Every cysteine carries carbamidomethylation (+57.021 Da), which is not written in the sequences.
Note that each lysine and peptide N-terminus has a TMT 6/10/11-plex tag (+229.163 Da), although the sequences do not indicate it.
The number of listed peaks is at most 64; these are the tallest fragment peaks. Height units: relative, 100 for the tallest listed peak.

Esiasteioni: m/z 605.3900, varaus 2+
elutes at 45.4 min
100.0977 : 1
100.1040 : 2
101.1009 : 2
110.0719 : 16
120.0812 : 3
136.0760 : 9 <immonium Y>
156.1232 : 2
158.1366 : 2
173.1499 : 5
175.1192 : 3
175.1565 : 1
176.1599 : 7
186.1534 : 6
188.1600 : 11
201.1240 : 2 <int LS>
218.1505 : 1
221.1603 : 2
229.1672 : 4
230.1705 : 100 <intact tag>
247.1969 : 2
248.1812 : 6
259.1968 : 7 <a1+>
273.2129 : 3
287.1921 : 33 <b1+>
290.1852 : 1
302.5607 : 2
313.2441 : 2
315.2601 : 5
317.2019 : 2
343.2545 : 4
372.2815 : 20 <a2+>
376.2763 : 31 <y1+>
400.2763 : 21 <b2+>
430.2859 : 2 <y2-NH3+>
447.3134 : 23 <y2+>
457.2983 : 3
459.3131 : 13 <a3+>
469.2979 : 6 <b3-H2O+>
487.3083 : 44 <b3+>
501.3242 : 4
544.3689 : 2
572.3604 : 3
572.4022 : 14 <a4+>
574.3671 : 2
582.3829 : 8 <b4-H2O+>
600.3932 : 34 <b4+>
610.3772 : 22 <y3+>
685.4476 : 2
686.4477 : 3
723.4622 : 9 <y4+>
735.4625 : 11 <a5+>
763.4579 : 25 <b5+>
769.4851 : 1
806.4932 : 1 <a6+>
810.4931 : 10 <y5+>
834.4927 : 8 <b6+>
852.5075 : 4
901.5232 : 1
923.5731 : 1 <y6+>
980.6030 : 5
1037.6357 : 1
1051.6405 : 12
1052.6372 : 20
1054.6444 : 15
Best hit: GLSLYAK
Certainty: 90%
Modifications: only the fixed ones | Calculated monoisotopic mass: 1208.7535 Da | Error: +9.9 ppm | Intensity explained: 72% | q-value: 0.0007 | Observed mass: 1208.765 Da | Stretches of unproven order: none

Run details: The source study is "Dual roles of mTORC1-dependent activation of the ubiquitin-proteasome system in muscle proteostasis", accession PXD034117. The origin of the sample is Mus musculus. Recorded for this sample: material: skeletal muscle. Enzyme used for proteolysis: trypsin. Note that the instrument was Q Exactive HF.